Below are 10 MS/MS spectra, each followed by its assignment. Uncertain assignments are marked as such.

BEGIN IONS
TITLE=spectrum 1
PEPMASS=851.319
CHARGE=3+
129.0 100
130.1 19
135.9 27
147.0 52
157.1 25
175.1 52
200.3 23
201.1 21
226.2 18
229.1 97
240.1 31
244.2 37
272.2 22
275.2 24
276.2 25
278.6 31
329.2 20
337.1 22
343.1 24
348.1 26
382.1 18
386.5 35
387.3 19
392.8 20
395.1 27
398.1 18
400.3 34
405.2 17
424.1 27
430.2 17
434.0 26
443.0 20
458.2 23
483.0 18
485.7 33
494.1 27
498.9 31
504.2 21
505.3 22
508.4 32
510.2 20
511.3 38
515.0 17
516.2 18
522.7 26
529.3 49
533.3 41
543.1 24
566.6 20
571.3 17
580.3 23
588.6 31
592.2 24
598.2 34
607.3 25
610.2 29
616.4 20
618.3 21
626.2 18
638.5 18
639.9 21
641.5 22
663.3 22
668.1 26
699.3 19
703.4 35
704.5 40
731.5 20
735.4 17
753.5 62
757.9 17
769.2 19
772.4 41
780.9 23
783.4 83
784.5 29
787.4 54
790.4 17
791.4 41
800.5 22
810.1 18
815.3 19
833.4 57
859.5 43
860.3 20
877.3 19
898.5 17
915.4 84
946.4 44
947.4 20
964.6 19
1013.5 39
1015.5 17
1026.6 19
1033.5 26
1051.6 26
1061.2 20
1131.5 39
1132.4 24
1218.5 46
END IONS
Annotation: {"y1": 147.0, "y2": 275.2, "y4": 533.3, "y7++": 498.9, "y15+++": 588.6, "y19+++": 704.5, "b5": 529.3, "b6": 616.4, "b7": 703.4, "b8": 790.4, "b9": 877.3, "b10": 964.6, "b10++": 483.0, "b11": 1051.6, "y1-H2O": 129.0, "y6-H3PO4": 731.5, "y7-H3PO4": 898.5, "y8-H3PO4": 1013.5, "b5-H2O": 511.3, "b8-H2O": 772.4}
Likeliest peptide: [Acetyl]-AEAKSSSSSSSSSSEDS[Phospho]S[Phospho]EEEKK 50% or [Acetyl]-AEAKSSSSSSSSSS[Phospho]EDSS[Phospho]EEEKK 5% or [Acetyl]-AEAKSSSSSSSS[Phospho]SSEDSS[Phospho]EEEKK 5% or [Acetyl]-AEAKSSSSSSSSS[Phospho]SEDSS[Phospho]EEEKK 5% or other 35%

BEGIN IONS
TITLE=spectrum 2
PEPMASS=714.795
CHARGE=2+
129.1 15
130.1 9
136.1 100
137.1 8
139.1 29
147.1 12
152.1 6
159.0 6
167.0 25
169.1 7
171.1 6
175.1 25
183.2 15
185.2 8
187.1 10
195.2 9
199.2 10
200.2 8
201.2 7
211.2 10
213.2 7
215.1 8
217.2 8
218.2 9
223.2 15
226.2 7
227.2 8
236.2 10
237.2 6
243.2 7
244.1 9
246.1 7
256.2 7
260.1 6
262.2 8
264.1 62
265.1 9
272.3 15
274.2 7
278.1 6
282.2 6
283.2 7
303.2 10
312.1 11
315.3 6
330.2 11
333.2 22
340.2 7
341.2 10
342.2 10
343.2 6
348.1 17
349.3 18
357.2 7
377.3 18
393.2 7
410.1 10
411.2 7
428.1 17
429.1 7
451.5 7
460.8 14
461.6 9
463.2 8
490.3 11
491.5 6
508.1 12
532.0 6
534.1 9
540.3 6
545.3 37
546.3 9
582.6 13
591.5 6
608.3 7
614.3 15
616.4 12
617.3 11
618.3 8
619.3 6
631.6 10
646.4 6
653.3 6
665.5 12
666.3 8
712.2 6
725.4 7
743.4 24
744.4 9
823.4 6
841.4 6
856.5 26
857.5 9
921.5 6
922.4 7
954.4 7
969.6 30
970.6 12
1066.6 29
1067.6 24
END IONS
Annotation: {"y1": 175.1, "y2": 262.2, "y3": 333.2, "y5": 545.3, "y6": 712.2, "y7": 841.4, "y8": 954.4, "y11++": 631.6, "y2-H2O": 244.1, "y6-H3PO4": 614.3, "y7-H3PO4": 743.4, "y7-H2O": 823.4, "y8-H3PO4": 856.5, "y9-H3PO4": 969.6, "y10-H3PO4": 1066.6, "b2-H3PO4": 167.0, "b3-H3PO4": 264.1, "b4-H3PO4": 377.3, "b5-H3PO4": 490.3, "y5 isotope": 546.3, "y7-H3PO4 isotope": 744.4, "y8-H3PO4 isotope": 857.5, "y9-H3PO4 isotope": 970.6}
Likeliest peptide: S[Phospho]PPLLES[Phospho]PDASR 99%
Share of listed intensity explained: 34% | From protein: Sorting nexin-17 (Snx17, Q8BVL3) | Protein's organism: Mus musculus

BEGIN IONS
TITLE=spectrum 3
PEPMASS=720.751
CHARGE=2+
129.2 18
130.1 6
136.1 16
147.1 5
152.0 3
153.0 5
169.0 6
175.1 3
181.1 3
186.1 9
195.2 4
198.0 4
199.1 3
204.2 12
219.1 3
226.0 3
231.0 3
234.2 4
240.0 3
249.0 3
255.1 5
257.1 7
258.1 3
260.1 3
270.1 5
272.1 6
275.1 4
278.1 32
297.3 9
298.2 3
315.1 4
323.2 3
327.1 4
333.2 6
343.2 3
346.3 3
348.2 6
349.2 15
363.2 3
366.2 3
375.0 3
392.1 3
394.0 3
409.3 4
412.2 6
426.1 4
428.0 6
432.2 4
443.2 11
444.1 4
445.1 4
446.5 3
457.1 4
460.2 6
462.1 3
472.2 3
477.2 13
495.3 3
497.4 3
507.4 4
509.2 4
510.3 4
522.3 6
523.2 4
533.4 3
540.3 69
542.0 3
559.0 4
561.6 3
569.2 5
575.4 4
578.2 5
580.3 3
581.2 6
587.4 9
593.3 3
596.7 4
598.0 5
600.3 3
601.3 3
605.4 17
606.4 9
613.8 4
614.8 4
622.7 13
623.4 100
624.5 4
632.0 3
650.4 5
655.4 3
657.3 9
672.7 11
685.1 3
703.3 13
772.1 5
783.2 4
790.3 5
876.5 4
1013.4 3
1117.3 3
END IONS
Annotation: nothing assigned
Likeliest peptide: no confident match

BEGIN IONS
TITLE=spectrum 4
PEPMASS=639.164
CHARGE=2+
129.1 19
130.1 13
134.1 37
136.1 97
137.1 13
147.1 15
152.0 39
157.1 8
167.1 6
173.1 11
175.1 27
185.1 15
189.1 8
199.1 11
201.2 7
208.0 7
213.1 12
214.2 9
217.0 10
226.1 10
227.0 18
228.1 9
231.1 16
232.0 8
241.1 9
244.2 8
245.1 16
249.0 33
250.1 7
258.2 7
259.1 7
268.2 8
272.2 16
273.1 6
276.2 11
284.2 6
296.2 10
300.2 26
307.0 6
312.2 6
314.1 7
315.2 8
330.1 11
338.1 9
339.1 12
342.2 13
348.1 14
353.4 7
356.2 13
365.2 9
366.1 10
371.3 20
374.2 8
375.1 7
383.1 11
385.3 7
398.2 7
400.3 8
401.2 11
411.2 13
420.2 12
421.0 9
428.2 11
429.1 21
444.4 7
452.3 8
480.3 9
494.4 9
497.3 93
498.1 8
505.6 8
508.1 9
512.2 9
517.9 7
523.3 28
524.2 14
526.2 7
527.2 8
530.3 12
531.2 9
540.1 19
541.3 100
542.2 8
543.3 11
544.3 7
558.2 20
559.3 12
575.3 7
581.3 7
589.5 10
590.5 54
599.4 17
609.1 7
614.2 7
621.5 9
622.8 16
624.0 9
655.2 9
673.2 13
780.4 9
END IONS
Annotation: nothing assigned
Likeliest peptide: no reliable match

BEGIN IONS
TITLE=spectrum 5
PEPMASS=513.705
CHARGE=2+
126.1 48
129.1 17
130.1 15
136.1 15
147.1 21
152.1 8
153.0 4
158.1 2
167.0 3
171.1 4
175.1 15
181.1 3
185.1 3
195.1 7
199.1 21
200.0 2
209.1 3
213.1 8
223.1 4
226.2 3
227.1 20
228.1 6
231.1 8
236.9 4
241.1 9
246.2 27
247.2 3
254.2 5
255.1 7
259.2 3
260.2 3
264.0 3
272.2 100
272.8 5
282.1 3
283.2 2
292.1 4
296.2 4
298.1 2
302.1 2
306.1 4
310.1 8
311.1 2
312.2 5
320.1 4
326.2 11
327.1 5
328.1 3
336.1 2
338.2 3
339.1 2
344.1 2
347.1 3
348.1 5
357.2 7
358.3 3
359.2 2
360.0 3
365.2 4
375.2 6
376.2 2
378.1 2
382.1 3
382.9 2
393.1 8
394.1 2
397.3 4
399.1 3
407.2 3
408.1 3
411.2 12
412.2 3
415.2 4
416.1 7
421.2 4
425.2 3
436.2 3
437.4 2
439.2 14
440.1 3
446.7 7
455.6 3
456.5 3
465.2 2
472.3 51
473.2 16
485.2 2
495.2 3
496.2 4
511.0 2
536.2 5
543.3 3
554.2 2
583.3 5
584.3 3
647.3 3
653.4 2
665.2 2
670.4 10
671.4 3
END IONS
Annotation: {"y1": 147.1, "y2": 246.2, "y3": 375.2, "y4": 472.3, "b2": 259.2, "y1-H2O": 129.1, "y6-H3PO4": 670.4, "b2-H2O": 241.1, "b5-H3PO4": 554.2, "a2": 231.1, "y4 isotope": 473.2, "y6-H3PO4 isotope": 671.4}
Likeliest peptide: EES[Phospho]EPEVK 99%
Share of listed intensity explained: 24% | From protein: Microtubule-associated protein 1A (Map1a, Q9QYR6) | Protein's organism: Mus musculus

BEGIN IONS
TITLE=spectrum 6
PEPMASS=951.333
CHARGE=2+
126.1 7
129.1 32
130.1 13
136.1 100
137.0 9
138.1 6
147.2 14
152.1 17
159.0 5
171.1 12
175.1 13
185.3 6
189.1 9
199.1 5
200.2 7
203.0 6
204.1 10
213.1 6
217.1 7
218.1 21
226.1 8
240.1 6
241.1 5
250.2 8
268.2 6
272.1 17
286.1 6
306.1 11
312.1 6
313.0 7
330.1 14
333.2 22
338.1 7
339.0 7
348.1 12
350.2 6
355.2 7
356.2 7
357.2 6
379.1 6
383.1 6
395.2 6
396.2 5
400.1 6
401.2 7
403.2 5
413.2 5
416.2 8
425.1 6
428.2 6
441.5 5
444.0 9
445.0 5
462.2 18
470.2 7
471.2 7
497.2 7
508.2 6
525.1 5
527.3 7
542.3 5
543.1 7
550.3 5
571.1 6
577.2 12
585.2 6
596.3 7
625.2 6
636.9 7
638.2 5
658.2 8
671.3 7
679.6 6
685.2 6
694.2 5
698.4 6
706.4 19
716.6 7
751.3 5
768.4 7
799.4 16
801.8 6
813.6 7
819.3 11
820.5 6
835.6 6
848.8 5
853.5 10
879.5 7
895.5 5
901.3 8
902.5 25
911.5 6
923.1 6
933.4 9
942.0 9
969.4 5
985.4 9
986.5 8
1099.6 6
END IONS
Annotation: {"y1": 147.2, "y2": 218.1, "y3": 333.2, "y4": 462.2, "y5": 577.2, "y6": 706.4, "y7": 819.3, "b2": 217.1, "y1-H2O": 129.1, "b2-H2O": 199.1, "b3-H3PO4": 286.1, "b4-H3PO4": 401.2, "a2": 189.1, "y7 isotope": 820.5}
Likeliest peptide: ESS[Phospho]DS[Phospho]TNTTIEDEDAK 25% or ESS[Phospho]DST[Phospho]NTTIEDEDAK 20% or ESSDS[Phospho]T[Phospho]NTTIEDEDAK 15% or ESS[Phospho]DSTNT[Phospho]TIEDEDAK 5% or other 35%

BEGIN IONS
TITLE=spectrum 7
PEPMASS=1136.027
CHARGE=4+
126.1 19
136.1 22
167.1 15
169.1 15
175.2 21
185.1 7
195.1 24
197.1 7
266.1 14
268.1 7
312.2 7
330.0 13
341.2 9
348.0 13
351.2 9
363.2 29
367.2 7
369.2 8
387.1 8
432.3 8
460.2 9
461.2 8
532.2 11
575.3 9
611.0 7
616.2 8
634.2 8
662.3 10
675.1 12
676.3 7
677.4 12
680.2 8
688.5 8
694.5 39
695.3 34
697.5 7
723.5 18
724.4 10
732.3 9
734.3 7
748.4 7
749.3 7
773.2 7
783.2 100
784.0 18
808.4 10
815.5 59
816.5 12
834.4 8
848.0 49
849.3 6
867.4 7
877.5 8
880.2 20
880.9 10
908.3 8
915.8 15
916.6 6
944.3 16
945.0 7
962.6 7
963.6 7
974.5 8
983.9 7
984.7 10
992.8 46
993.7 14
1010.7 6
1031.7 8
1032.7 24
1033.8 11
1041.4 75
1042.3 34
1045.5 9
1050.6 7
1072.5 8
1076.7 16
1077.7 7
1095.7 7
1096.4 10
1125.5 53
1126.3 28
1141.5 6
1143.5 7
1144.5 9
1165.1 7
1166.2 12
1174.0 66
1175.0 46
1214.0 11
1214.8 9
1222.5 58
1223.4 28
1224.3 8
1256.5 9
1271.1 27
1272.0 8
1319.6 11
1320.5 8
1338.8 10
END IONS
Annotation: nothing assigned
Likeliest peptide: no reliable match

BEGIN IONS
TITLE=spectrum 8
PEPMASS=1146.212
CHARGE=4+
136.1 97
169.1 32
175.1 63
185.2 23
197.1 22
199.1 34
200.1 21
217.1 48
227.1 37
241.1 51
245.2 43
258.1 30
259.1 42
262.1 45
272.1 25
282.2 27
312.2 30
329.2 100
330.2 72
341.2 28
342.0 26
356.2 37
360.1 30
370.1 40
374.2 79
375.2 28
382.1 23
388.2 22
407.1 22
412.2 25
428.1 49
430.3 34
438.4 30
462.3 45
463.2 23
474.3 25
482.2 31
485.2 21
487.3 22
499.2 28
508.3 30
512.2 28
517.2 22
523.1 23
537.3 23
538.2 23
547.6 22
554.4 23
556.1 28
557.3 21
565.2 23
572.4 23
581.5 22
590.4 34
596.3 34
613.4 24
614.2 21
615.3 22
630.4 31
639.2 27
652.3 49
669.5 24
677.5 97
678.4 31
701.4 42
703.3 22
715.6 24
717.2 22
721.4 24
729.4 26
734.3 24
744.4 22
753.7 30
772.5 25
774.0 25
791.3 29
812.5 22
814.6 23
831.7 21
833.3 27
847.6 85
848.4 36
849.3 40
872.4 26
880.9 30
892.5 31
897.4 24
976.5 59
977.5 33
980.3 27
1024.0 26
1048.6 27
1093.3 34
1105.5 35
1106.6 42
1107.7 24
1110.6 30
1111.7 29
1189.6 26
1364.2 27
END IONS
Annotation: nothing assigned
Likeliest peptide: unassigned

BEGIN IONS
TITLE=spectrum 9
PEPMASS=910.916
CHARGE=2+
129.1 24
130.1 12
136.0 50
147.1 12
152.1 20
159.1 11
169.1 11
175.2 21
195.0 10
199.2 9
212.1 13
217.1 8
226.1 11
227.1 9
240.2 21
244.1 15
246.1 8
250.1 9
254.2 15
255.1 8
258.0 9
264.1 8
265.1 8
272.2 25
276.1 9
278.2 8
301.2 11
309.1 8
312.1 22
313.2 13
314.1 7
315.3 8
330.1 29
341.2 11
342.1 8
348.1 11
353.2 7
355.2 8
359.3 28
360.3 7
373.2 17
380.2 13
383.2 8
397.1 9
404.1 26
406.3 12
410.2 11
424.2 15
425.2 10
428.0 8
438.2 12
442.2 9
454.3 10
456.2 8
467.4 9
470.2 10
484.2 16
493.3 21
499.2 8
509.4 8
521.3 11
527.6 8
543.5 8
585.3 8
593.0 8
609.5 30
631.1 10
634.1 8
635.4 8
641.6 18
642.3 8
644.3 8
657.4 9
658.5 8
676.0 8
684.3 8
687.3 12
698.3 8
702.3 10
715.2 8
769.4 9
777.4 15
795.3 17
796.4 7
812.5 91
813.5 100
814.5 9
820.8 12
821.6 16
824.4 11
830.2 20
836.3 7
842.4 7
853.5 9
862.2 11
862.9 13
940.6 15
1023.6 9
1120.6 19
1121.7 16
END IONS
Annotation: {"y1": 175.2, "y3": 359.3, "y8": 812.5, "y9": 940.6, "y11++": 593.0, "b2": 258.0, "b3": 373.2, "y3-H2O": 341.2, "y7-NH3": 698.3, "b2-H2O": 240.2, "b3-H2O": 355.2, "b4-H3PO4": 442.2, "y4-H2O or b8-H3PO4++": 456.2, "precursor-H3PO4++": 862.2, "y3 isotope": 360.3}
Likeliest peptide: EQDS[Phospho]PPM[Oxidation]KPGALDAIR 99%
Share of listed intensity explained: 20% | From protein: Reticulon-1 (Rtn1, Q8K0T0) | Protein's organism: Mus musculus

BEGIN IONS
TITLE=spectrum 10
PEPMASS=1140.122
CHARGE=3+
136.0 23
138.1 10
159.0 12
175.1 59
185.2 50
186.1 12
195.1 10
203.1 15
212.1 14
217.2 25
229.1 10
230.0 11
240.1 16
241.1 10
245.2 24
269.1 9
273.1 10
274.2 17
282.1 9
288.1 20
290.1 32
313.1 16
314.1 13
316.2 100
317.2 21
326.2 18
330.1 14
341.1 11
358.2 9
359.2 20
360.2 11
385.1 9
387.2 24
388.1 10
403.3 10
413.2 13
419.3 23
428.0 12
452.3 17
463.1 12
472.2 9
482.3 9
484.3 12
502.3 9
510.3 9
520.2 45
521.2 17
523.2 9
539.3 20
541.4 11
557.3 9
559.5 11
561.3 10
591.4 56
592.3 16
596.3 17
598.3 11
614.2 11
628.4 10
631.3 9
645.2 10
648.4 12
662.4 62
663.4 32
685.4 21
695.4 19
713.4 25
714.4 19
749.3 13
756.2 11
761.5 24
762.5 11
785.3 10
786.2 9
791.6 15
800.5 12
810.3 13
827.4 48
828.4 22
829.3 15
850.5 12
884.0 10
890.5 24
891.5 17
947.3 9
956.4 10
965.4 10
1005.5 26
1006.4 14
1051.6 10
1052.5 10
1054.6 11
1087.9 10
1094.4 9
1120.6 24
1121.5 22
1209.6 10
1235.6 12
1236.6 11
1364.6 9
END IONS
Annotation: {"y1": 175.1, "y2": 290.1, "y3": 419.3, "y4": 520.2, "y5": 591.4, "y6": 662.4, "y7": 761.5, "y8": 890.5, "y9": 1005.5, "y10": 1120.6, "y11": 1235.6, "y12": 1364.6, "b2": 185.2, "b3": 316.2, "b4": 387.2, "b5": 484.3, "b7": 598.3, "y2-NH3": 273.1, "y4-H2O": 502.3, "y4 isotope": 521.2, "y5 isotope": 592.3, "y6 isotope": 663.4, "y7 isotope": 762.5, "y8 isotope": 891.5, "y9 isotope": 1006.4, "y11 isotope": 1236.6}
Likeliest peptide: [Acetyl]-AAMAPGGGGSGSGVNPFLSDS[Phospho]DEDDDEVAATEDR 35% or [Acetyl]-AAMAPGGGGSGSGVNPFLS[Phospho]DSDEDDDEVAATEDR 30% or [Acetyl]-AAMAPGGGGS[Phospho]GSGVNPFLSDSDEDDDEVAATEDR 20% or [Acetyl]-AAMAPGGGGSGS[Phospho]GVNPFLSDSDEDDDEVAATEDR 15%
From protein: RAB11-binding protein RELCH (Relch, Q148V7) | Protein's organism: Mus musculus

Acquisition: Material from Mus musculus was analysed. Recorded on Orbitrap Fusion Lumos. Fragments were measured at unit resolution, so match them within 0.5 m/z.